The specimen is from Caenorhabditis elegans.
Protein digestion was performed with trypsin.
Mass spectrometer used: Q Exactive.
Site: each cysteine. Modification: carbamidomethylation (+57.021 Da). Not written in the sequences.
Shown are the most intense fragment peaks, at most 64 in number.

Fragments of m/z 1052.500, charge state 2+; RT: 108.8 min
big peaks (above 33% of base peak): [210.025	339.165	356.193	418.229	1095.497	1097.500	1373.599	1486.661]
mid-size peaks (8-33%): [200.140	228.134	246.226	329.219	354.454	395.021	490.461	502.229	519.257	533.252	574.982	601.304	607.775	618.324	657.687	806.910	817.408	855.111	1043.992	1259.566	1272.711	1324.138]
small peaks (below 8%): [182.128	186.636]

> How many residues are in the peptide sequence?
A total of 19 residues.

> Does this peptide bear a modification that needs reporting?
No, none.

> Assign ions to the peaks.
y(4) = 418.23; y(5) +D = 533.25; y(9) = 817.41; y(11) +YD = 1095.50; y(13) +DY = 1373.60; y(14) +I = 1486.66; b(2) +QV = 228.13; b(3) +Q = 356.19; b(4) +Y = 519.26; b(5) +V = 618.32; b(3)-NH3 = 339.17; b(4)-NH3 = 502.23; b(5)-NH3 = 601.30; a(2) = 200.14; p-NH3++ = 1043.99

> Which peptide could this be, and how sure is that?
QVQYVIDYYDGGAVDPSSK
P(correct): 0.99

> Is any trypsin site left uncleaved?
None present.

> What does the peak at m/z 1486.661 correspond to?
Ion y(14) is the peak at m/z 1486.661: the last 14 residues (IDYYDGGAVDPSSK), charge 1+.

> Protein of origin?
Probable holocytochrome-c-type synthase (cchl-1, P53703), residues 211 to 229.

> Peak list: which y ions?
y4, y5, y9, y11, y13 and y14.